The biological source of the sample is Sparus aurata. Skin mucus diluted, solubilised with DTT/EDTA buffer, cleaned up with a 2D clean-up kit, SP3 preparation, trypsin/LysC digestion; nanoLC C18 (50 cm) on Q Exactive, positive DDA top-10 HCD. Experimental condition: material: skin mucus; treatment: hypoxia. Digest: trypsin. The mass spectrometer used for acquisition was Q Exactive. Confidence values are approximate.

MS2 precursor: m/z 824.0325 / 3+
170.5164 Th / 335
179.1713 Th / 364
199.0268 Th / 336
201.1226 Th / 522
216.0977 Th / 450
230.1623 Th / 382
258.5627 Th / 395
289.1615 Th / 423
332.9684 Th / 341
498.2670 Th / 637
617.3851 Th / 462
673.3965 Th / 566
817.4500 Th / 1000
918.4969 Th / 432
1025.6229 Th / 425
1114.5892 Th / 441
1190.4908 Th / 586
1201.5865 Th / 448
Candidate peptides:
  VTEGSDGTGSDGTGSDETGSGTLLNR	toss-up
Neutral mass: 2469.076 Da
Labelled peaks: 201.1226 (b2+) | 216.0977 (int(GTG)) | 289.1615 (y2+) | 673.3965 (y6+) | 817.4500 (y8+) | 918.4969 (y9+)